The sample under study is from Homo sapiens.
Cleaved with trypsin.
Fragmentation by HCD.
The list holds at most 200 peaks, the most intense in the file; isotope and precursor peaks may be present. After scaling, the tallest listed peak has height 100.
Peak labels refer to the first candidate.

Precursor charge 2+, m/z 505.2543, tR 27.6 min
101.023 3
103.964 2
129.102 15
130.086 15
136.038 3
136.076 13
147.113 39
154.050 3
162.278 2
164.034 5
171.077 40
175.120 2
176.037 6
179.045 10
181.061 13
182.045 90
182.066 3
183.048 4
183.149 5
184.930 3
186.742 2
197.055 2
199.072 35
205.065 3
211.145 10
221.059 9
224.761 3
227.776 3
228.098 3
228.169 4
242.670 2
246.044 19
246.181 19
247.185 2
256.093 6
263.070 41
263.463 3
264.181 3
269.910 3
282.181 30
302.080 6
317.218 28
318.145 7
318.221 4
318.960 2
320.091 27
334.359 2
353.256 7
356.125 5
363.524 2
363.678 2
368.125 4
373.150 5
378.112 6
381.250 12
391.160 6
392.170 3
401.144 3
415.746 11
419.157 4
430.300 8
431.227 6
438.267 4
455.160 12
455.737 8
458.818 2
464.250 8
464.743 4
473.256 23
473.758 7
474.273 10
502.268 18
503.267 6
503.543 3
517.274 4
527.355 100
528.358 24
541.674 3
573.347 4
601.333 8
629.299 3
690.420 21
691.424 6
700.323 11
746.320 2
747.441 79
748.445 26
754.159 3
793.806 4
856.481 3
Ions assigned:
- 129.102: y1-H2O
- 130.086: y1-NH3
- 136.076: immonium Y
- 147.113: y1
- 183.149: internal PL-CO
- 199.072: b2-CH4SO
- 205.065: internal M(+15.99)G
- 211.145: internal PL
- 228.169: y2-H2O
- 246.181: y2
- 247.185: y2 isotope
- 256.093: b3-CH4SO
- 263.070: b2
- 264.181: y5 2+
- 282.181: internal PLA
- 302.080: b3-H2O
- 317.218: y3
- 318.145: internal GYP
- 318.221: y3 isotope
- 320.091: b3
- 368.125: internal M(+15.99)GY
- 381.250: internal PLAV
- 419.157: b4-CH4SO
- 430.300: y4
- 431.227: internal GYPL
- 473.256: precursor-CH4SO 2+
- 473.758: precursor-CH4SO 2+ isotope
- 527.355: y5
- 528.358: y5 isotope
- 690.420: y6
- 691.424: y6 isotope
- 746.320: b7-H2O
- 747.441: y7
- 748.445: y7 isotope
Ranked matches:
1) DM(+15.99)GYPLAVK 99%
PTMs: oxidation on M2
Formula: C45H72N10O14S
Precursor mass error: -1.0 ppm
Backbone bonds with an ion: 7 of 8
Order not fixed by the main ion series: D1-M2